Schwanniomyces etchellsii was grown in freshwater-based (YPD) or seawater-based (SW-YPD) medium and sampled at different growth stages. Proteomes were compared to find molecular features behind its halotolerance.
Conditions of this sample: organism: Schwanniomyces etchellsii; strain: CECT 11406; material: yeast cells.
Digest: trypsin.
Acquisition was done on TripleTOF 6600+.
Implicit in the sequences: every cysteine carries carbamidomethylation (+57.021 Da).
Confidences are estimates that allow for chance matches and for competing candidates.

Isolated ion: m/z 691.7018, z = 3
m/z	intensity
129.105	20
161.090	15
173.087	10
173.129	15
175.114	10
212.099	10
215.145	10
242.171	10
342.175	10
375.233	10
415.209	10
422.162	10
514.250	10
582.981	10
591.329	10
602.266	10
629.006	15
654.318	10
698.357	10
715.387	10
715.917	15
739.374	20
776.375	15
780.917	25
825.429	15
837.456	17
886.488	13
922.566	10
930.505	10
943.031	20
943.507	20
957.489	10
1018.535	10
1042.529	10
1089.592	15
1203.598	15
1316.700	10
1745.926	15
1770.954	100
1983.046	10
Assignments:
y3 375.233
y10 1203.598
y11 1316.700
y12 2+ 715.387
y13 2+ 780.917
y14 2+ 837.456
y15 1770.954
y16 3+ 629.006
b7-H2O 739.374
a2 161.090
Proposed peptide: TSNPLMLIDEIDKLDLSR (confidence 90%)
Modified residues: none | Formula: C89H153N23O31S | Precursor mass error: +0.6 ppm | Bonds covered: 8 of 17